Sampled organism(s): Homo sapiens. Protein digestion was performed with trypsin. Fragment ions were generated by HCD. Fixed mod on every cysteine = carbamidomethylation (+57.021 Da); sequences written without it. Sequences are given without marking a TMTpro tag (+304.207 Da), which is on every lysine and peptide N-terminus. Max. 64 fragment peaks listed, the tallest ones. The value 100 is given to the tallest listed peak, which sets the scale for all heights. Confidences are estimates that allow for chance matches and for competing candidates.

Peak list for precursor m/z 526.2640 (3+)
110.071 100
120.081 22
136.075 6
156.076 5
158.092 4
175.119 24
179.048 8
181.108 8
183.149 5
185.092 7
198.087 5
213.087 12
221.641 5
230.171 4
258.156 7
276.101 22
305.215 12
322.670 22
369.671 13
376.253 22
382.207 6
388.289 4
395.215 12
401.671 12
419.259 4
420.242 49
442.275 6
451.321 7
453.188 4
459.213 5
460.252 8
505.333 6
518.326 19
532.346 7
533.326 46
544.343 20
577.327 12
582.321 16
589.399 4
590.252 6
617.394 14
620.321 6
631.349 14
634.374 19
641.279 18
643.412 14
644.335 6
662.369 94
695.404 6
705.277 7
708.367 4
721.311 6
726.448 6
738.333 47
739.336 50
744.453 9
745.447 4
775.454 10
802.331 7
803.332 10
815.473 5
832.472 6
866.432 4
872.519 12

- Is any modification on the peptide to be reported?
  Reportable modification: yes; oxidation on M9.

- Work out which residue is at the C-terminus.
  That is arginine (R).

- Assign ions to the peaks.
  175.119 y1 | 459.213 y3 | 590.252 y4 | 705.277 y5 | 802.331 y6 | 401.671 y6^2+ | 420.242 b1 | 533.326 b2 | 662.369 b3 | 775.454 b4 | 158.092 y1-17 | 258.156 y2-64 | 395.215 y3-64 | 641.279 y5-64 | 738.333 y6-64 | 369.671 y6-64^2+ | 505.333 a2 | 634.374 a3 | 185.092 int. PD-28 | 213.087 int. PD | 110.071 Imm-H | 305.215 whole tag

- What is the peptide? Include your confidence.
  DLELPDMHM(+15.99)R (good, 95%)

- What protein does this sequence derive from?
  Polyhomeotic-like protein 2 (PHC2, Q8IXK0), residues 768 to 777.

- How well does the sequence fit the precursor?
  The error is -0.5 ppm relative to the theoretical m/z of 526.2643.

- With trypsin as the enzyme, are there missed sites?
  None.